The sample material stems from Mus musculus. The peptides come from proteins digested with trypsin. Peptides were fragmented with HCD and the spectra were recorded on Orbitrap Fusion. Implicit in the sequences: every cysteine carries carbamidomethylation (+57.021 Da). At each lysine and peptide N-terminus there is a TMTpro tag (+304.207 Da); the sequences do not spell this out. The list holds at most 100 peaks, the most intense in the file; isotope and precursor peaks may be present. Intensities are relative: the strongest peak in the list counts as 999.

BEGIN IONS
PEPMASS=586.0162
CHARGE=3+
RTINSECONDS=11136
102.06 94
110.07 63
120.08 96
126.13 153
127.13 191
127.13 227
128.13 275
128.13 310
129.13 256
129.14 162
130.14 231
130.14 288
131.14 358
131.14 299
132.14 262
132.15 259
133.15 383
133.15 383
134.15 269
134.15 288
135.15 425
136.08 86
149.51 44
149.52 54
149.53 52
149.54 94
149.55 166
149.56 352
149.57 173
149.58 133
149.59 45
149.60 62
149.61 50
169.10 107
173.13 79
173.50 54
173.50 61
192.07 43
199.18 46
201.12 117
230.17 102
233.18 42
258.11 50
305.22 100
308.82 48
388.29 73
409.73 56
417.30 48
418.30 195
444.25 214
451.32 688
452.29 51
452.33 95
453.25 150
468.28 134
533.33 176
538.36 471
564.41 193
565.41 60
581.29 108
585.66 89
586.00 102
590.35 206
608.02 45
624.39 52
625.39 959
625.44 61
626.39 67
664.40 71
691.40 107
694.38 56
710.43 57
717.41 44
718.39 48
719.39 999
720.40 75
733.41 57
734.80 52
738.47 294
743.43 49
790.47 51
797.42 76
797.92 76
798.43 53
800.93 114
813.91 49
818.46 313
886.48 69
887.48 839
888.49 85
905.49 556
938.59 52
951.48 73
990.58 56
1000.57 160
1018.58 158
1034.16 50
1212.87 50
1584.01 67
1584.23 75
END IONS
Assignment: IN(deam)GEVSIISSK (confidence 99%)
Modified residues: deamidation on N2 | Theoretical neutral mass: 1755.0275 Da | Intensity explained: 72% | Bond coverage: 10 of 10 | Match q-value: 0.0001 | Protein match: CD2-associated protein (Cd2ap, Q9JLQ0) | Taxon: Mus musculus
Assigned peaks: 719.39: b4+ | 625.39: y3+ | 887.48: b6-H2O+ | 451.32: y1+ | 905.49: b6+ | 538.36: y2+ | 135.15: tag reporter | 133.15: tag reporter | 133.15: tag reporter | 131.14: tag reporter | 818.46: b5+ | 128.13: tag reporter | 131.14: tag reporter | 738.47: y4+ | 134.15: tag reporter | 130.14: tag reporter | 128.13: tag reporter | 134.15: tag reporter | 132.14: tag reporter | 132.15: tag reporter | 129.13: tag reporter | 130.14: tag reporter | 127.13: tag reporter | 590.35: b3+ | 418.30: b1+ | 127.13: tag reporter | 533.33: b2+ | 129.14: tag reporter | 1000.57: b7-H2O+ | 1018.58: b7+ | 126.13: tag reporter | 201.12: int SI | 691.40: a4+ | 305.22: tag ion | 452.33: y1+ M+1 | 102.06: immonium E | 888.49: b6-H2O+ M+1 | 173.13: int SI-CO | 720.40: b4+ M+1 | 626.39: y3+ M+1 | 938.59: y6+ | 790.47: a5+